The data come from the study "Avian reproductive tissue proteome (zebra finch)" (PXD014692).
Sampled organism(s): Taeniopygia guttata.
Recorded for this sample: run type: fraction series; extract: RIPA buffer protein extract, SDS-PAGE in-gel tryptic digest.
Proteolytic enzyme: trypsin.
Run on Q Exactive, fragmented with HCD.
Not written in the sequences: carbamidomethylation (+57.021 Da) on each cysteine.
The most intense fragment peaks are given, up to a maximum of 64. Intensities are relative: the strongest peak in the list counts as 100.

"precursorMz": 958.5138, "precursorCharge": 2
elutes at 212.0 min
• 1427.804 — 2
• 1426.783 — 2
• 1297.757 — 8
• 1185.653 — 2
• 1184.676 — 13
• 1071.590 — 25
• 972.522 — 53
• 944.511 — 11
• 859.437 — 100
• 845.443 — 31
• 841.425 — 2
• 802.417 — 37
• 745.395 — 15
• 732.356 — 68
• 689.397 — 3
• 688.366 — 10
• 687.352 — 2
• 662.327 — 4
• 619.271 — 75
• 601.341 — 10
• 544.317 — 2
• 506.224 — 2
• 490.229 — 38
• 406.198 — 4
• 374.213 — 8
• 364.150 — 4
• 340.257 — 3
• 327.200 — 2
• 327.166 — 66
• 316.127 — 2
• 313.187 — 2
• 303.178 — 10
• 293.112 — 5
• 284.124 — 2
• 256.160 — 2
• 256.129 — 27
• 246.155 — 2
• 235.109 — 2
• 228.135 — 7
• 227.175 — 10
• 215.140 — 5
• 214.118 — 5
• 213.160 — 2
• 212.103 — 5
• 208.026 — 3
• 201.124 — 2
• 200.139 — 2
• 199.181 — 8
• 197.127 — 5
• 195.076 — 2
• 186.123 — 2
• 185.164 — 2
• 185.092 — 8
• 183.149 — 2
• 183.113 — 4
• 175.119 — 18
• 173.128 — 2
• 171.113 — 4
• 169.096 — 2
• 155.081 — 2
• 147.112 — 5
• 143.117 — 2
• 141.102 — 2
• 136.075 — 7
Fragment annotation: 175.12: y1 +R; 246.16: y2 +A; 303.18: y3 +G; 374.21: y4 +A; 544.32: y6 +GL; 601.34: y7 +G; 688.37: y8 +S; 745.40: y9 +G; 802.42: y10 +G; 859.44: y11 +G; 972.52: y12 +L; 1071.59: y13 +V; 1184.68: y14 +L; 1297.76: y15 +L; 185.09: b2 +[+42.0106]-AA; 256.13: b3 +A; 327.17: b4 +A; 490.23: b5 +Y; 619.27: b6 +E; 732.36: b7 +L; 845.44: b8 +L; 944.51: b9 +V; 841.43: y11-H2O; 228.14: a3; 143.12: internal LG-CO; 171.11: internal LG; 185.16: internal LV-CO; 199.18: internal LL-CO; 213.16: internal LV; 214.12: internal AAA; 227.18: internal LL; 235.11: internal AY; 293.11: internal YE; 313.19: internal LAGA; 327.20: internal VLGG; 364.15: internal AYE; 406.20: internal YEL; 136.08: immonium Y
Putative peptide: [+42.0106]-AAAAYELLVLGGGSGGLAGAR
Estimated probability: 99%
Formula: C84H138N24O27 | Calculated monoisotopic mass: 1915.0163 Da | Precursor error: -1.7 ppm | Explained intensity: 91% | Bond coverage: 18 of 20 | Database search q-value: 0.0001 | From protein: Glutathione reductase (GSR, A0A674GBD3) | Neutral mass: 1915.013 Da | Stretches of unproven order: A1-A2, G16-L17